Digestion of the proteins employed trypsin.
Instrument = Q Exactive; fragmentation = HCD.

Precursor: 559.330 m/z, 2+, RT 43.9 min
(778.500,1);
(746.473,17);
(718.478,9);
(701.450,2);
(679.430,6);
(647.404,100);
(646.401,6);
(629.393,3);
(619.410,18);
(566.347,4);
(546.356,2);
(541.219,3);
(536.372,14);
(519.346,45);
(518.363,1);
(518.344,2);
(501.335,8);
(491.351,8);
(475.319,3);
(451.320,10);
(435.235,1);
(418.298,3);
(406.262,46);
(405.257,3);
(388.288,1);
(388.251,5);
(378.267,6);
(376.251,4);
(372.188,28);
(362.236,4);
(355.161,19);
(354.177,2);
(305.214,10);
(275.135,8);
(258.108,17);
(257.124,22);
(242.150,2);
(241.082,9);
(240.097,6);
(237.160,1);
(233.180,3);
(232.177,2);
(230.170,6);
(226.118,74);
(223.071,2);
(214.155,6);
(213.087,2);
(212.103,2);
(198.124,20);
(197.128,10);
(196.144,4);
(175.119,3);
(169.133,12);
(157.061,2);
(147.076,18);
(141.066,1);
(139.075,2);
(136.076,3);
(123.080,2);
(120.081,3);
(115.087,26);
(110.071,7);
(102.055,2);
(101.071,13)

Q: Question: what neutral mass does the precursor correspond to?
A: 1116.645 Da, which is the difference m/z − 1.00728 multiplied by 2.

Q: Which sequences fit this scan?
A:
#1 [TMTpro]-TIQVPQQ: 0.99

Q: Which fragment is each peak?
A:
147.08 → y1
275.14 → y2
372.19 → y3
406.26 → b1
519.35 → b2
647.40 → b3
746.47 → b4
257.12 → y2-H2O
258.11 → y2-NH3
354.18 → y3-H2O
355.16 → y3-NH3
501.34 → b2-H2O
629.39 → b3-H2O
378.27 → a1
491.35 → a2
619.41 → a3
718.48 → a4
169.13 → VP-CO internal
197.13 → VP internal
198.12 → PQ-CO internal
214.16 → IQ-CO internal
226.12 → PQ internal
242.15 → IQ internal
101.07 → Q immonium
305.21 → whole tag